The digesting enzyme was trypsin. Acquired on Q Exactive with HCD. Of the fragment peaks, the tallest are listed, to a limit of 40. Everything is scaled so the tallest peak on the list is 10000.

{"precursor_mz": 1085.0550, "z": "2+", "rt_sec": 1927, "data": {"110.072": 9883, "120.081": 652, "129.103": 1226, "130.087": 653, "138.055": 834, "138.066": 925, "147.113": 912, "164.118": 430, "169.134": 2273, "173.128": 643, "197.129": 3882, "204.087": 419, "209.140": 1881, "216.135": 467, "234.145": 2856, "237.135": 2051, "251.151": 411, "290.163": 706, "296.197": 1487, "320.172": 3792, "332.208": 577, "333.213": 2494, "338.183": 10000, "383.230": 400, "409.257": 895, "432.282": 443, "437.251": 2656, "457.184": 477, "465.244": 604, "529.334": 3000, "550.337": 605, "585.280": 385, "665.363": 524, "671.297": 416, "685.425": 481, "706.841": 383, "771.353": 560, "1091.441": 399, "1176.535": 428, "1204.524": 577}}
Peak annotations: {"147.113": "y1 +K", "234.145": "y2 +S", "333.213": "y3 +V", "432.282": "y4 +V", "529.334": "y5 +P", "685.425": "y7 +GV", "338.183": "b3 +SLH", "437.251": "b4 +V", "550.337": "b5 +L", "665.363": "b6 +D", "771.353": "b14(2+)", "129.103": "y1-18", "130.087": "y1-17", "216.135": "y2-18", "320.172": "b3-18", "173.128": "a2", "409.257": "a4", "169.134": "VP-28 internal", "197.129": "VP internal", "209.140": "HV-28 internal", "237.135": "HV internal", "251.151": "LH internal", "296.197": "VPV internal", "383.230": "PVVS internal", "457.184": "FDGH internal", "465.244": "HVLD internal", "110.072": "imm(H)", "120.081": "imm(F)"}
Possible peptides:
- SLHVLDTFDGHFDGVPVVSK (prob. 99%)
Chemical formula: C99H149N25O30 | Error: +2.4 ppm | Intensity explained: 90% | Bonds covered: 11 of 19 | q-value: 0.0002 | Neutral mass: 2168.095 Da